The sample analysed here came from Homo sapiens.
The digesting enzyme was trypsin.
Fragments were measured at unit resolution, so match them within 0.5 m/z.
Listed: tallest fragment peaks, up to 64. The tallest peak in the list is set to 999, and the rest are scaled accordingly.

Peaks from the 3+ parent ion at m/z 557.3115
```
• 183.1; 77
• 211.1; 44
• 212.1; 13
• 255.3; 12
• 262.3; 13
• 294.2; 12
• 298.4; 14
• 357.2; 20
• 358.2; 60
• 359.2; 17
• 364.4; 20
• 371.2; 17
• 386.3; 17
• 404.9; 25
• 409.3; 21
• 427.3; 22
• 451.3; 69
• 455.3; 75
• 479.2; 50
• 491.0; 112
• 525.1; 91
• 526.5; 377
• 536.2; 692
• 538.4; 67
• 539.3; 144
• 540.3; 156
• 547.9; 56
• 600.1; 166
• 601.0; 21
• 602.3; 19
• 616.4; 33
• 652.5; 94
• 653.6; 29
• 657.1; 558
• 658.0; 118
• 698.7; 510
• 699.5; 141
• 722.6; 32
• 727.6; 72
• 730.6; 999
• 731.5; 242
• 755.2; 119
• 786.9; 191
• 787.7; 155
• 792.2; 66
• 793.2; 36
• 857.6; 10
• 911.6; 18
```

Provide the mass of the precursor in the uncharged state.
The expression (m/z − 1.00728) × 3 evaluates to 1668.913 Da.

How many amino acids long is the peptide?
15 residues.

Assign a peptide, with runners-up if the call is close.
PLM[Oxidation]NFAATRPLGLPR
Confidence in the match: secure

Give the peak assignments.
mz,ion
183.1,a2+
211.1,b2+
358.2,b3+
359.2,b3+ isotope
404.9,y7++
491.0,y9++
525.1,y14+++
526.5,y10++
538.4,y5-NH3+
600.1,y11++
652.5,y6+
653.6,y6+ isotope
657.1,y12++
730.6,y13++
786.9,y14++

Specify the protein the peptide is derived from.
Nuclear receptor-binding protein 2 (NRBP2, Q9NSY0), residues 381 to 395.

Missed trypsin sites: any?
Zero missed sites.

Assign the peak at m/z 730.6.
What appears at m/z 730.6 is y13++, namely the last 13 residues (MNFAATRPLGLPR), charge 2+.